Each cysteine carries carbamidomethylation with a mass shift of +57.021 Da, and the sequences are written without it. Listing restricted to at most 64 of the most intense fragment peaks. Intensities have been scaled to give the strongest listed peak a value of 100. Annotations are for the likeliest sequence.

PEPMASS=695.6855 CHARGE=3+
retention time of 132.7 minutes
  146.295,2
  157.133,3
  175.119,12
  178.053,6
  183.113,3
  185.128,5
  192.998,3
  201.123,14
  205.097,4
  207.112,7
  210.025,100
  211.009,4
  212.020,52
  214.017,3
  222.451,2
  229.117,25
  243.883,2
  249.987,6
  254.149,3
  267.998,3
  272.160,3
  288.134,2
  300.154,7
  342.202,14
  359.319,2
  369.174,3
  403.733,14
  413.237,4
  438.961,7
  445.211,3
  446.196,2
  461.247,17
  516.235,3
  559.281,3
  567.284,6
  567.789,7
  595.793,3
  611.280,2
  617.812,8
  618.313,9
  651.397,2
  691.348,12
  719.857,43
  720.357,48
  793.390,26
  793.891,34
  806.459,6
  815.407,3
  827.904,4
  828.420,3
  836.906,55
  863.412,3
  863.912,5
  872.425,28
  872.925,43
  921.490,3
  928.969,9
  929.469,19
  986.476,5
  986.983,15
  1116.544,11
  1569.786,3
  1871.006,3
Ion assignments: 157.133 is internal-LA-CO, 175.119 is y1+, 185.128 is internal-LA, 201.123 is a2+, 205.097 is internal-FG, 229.117 is b2+, 254.149 is internal-LAS-H2O, 272.160 is internal-LAS, 300.154 is internal-DLA, 342.202 is b3+, 403.733 is y6++, 413.237 is b4+, 461.247 is y7++, 567.284 is y9++, 567.789 is y9++ isotope, 617.812 is y10++, 618.313 is y10++ isotope, 691.348 is y11++, 719.857 is y12++, 720.357 is y12++ isotope, 793.390 is y13++, 793.891 is y13++ isotope, 806.459 is y6+, 827.904 is y14-H2O++, 836.906 is y14++, 863.412 is y15-H2O++, 863.912 is y15-NH3++, 872.425 is y15++, 872.925 is y15++ isotope, 921.490 is y7+, 928.969 is y16++, 929.469 is y16++ isotope, 986.476 is y17++, 1116.544 is y9-NH3+
Peptide candidates:
- LDLASFGFTPDDYNRVVR (99%)
PTMs: none; Theoretical neutral mass: 2084.0327 Da; Explained intensity: 67%; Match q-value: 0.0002; Residues the ladder does not order: P10-D11, Y13-V17

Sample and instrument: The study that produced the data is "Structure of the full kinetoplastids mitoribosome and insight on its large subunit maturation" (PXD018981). Species listed for the study: Leishmania tarentolae and Trypanosoma cruzi cruzi. Proteins precipitated in cold ammonium acetate/methanol, digested with trypsin, analysed by nanoLC-MS/MS on a Q Exactive Plus with EASY-nanoLC 1000, label-free. The digest was prepared with trypsin.